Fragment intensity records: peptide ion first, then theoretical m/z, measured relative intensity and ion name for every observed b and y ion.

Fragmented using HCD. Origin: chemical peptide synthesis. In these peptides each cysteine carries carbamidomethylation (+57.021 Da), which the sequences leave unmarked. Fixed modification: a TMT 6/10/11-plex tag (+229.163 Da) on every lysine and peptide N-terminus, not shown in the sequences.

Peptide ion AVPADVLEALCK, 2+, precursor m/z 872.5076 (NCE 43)
301.207 [999][b1] 376.276 [130][y1] 400.276 [420][b2] 536.306 [140][y2] 568.366 [20][b4] 649.390 [70][y3] 683.393 [140][b5] 720.428 [80][y4] 782.461 [40][b6] 849.470 [40][y5]
895.545 [20][b7] 962.554 [30][y6] 1024.588 [30][b8] 1061.623 [20][y7] 1095.625 [20][b9] 1344.740 [40][y10]

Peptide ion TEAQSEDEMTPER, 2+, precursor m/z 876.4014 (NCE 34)
175.119 [799][y1] 331.218 [340][b1] 401.214 [400][y3] 460.260 [639][b2] 502.262 [150][y4] 531.298 [290][b3] 633.302 [400][y5] 659.356 [360][b4] 746.388 [140][b5] 762.345 [999][y6]
875.431 [200][b6] 877.372 [430][y7] 990.458 [809][b7] 1093.447 [200][y9] 1119.500 [300][b8] 1221.505 [90][y10] 1250.541 [180][b9] 1292.542 [200][y11] 1351.589 [140][b10] 1421.585 [150][y12]
1577.684 [80][b12]

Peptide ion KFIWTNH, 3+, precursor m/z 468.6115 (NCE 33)
156.077 [999][y1] 270.120 [80][y2] 294.218 [90][b1++] 367.752 [150][b2++] 371.167 [20][y3] 424.294 [380][b3++] 517.334 [310][b4++] 557.247 [10][y4] 567.857 [370][b5++] 587.428 [20][b1]
624.879 [460][b6++] 734.497 [20][b2] 847.581 [40][b3] 1033.660 [20][b4]

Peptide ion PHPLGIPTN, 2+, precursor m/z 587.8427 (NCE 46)
133.061 [100][y1] 234.108 [240][y2] 327.223 [20][b1] 331.161 [150][y3] 337.713 [30][b4++] 366.224 [120][b5++] 464.282 [999][b2] 561.335 [50][b3] 674.419 [130][b4] 731.440 [310][b5]
844.524 [20][b6]

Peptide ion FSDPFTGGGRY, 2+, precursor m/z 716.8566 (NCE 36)
182.081 [10][y1] 377.239 [90][b1] 452.225 [10][y4] 464.271 [60][b2] 509.247 [30][y5] 579.298 [949][b3] 610.294 [30][y6] 626.320 [50][b10++] 676.350 [40][b4] 757.363 [10][y7]
823.419 [60][b5] 854.416 [999][y8] 924.466 [30][b6] 969.442 [10][y9] 981.488 [20][b7] 1038.509 [20][b8] 1056.474 [30][y10] 1095.531 [20][b9]

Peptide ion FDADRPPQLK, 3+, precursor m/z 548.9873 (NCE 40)
357.739 [340][y4++] 376.276 [799][y1] 377.239 [220][b1] 406.266 [659][y5++] 417.719 [320][b5++] 466.245 [40][b6++] 484.316 [719][y6++] 489.360 [719][y2] 492.266 [999][b2] 541.830 [40][y7++]
563.303 [420][b3] 577.348 [819][y8++] 578.801 [100][b8++] 617.418 [380][y3] 634.862 [240][y9++] 678.330 [979][b4] 714.471 [879][y4] 811.524 [999][y5] 834.431 [80][b5] 1268.716 [20][y9]
1269.679 [20][b9]

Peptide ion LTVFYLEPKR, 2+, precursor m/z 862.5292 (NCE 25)
175.119 [200][y1] 343.254 [450][b1] 444.302 [220][b2] 543.370 [350][b3] 629.430 [999][y3] 640.882 [70][y8++] 690.439 [290][b4] 758.472 [190][y4] 775.473 [70][b9++] 871.556 [220][y5]
966.586 [150][b6] 1034.620 [330][y6] 1095.629 [859][b7] 1181.688 [440][y7] 1280.756 [230][y8] 1381.804 [440][y9] 1549.939 [130][b9]

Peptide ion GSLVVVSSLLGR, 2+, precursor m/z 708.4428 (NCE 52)
175.119 [589][y1] 232.140 [180][y2] 287.192 [330][b1] 345.224 [100][y3] 366.224 [30][y7++] 374.224 [769][b2] 458.309 [50][y4] 487.308 [929][b3] 545.341 [40][y5] 586.376 [999][b4]
632.373 [30][y6] 685.445 [380][b5] 731.441 [20][y7] 784.513 [60][b6] 871.545 [20][b7]

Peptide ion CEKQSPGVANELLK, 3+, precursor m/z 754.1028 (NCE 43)
376.276 [999][y1] 390.201 [300][b1] 438.754 [180][b3++] 489.360 [559][y2] 502.784 [350][b4++] 519.243 [270][b2] 546.300 [470][b5++] 594.826 [40][b6++] 602.444 [290][y3] 623.337 [609][b7++]
672.871 [270][b8++] 708.389 [160][b9++] 731.486 [110][y4] 765.411 [190][b10++] 829.932 [100][b11++] 845.529 [100][y5] 876.501 [80][b3] 1004.560 [100][b4] 1091.592 [80][b5] 1169.709 [70][y9]

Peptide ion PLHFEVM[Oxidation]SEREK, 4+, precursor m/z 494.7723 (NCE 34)
289.187 [619][b3++] 327.223 [10][b1] 331.213 [90][y3++] 362.721 [160][b4++] 376.276 [90][y1] 395.735 [40][y4++] 427.242 [380][b5++] 439.251 [90][y5++] 440.307 [999][b2] 467.241 [30][y9+++]
476.776 [80][b6++] 491.257 [30][b10+++] 505.318 [70][y2] 512.768 [110][y6++] 512.927 [70][y10+++] 550.294 [20][b7++] 562.303 [250][y7++] 577.366 [440][b3] 626.824 [350][y8++] 700.358 [370][y9++]
724.434 [10][b4] 768.888 [20][y10++] 853.477 [10][b5]